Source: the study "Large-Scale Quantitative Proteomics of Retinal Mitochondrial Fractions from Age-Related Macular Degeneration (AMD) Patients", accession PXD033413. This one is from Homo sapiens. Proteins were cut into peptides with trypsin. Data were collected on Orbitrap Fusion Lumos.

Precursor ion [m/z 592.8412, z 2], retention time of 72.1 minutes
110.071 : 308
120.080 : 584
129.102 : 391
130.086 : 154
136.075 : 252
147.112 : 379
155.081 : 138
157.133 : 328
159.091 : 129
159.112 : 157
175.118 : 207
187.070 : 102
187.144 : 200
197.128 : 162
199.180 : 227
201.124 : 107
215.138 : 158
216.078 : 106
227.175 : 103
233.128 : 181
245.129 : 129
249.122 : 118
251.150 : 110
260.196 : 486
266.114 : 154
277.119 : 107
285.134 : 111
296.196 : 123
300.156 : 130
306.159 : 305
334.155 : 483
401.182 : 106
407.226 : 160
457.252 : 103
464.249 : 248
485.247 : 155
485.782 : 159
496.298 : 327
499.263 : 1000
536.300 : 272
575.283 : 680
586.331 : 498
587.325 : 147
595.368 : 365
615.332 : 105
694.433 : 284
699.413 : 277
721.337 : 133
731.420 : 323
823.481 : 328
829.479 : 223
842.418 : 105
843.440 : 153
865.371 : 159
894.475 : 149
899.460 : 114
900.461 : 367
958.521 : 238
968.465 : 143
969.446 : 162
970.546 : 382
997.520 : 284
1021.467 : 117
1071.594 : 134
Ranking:
- LTFEVVHLAR, very high, 99%
Modifications: none | Formula: C55H89N15O14 | Calculated mass: 1183.6713 Da | Precursor error: -2.9 ppm | Bond coverage: 7 of 9 | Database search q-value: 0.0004 | Protein: Inositol 1,4,5-trisphosphate-gated calcium channel ITPR2 (ITPR2, Q14571) | Protein positions: 860-869 | Observed mass: 1183.668 Da
Peak annotations: immonium H at 110.071, immonium F at 120.080, y1 at 175.118, a2 at 187.144, b2-H2O at 197.128, b2 at 215.138, y8^2+ at 485.782, y4 at 496.298, y9^2+ at 536.300, y5 at 595.368, y6 at 694.433, y7 at 823.481, y8 at 970.546, y9 at 1071.594